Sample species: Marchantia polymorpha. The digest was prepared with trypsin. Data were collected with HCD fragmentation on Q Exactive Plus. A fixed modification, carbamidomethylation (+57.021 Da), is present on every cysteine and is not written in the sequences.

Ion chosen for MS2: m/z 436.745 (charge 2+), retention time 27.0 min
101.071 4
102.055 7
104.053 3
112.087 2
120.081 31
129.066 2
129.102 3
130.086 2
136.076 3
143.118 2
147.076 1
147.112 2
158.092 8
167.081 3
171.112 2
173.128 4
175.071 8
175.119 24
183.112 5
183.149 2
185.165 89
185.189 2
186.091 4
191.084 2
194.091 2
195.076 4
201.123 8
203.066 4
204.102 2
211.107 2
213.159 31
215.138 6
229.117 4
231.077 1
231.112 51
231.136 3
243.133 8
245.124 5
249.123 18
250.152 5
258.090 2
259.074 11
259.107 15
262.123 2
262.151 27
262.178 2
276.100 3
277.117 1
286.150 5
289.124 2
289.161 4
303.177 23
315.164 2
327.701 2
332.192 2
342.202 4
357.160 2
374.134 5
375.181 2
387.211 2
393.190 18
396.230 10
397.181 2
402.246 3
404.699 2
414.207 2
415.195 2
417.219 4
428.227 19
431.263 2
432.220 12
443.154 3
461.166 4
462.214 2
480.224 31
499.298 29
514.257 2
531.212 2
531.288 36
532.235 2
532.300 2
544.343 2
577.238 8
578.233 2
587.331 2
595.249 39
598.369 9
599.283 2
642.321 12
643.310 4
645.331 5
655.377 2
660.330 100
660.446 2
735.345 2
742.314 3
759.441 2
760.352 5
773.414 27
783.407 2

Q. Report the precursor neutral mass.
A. (m/z − 1.00728) × 2 = 871.475 Da.

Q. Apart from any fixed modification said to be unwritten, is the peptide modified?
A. No, there is none to report.

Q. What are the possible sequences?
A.
#1 VLEVEQR 0.99

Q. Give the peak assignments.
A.
- 101.071: Q immonium
- 102.055: E immonium
- 112.087: R-NH3 immonium
- 158.092: y1-NH3
- 175.119: y1
- 185.165: a2
- 201.123: int. EV-CO
- 211.107: int. EV-H2O
- 213.159: b2
- 215.138: int. LE-CO
- 229.117: int. EV
- 243.133: int. LE
- 286.150: y2-NH3
- 303.177: y2
- 342.202: b3
- 387.211: y6++
- 414.207: y3-H2O
- 415.195: y3-NH3
- 428.227: precursor-NH3++
- 432.220: y3
- 514.257: y4-NH3
- 531.288: y4
- 642.321: y5-H2O
- 660.330: y5
- 773.414: y6
Another precursor seems to contribute: EFDSMSR, charge 2, m/z 436.18; its peaks: y2 262.151, b2 277.117, y3 393.190, y4 480.224, y5 595.249, y6 742.314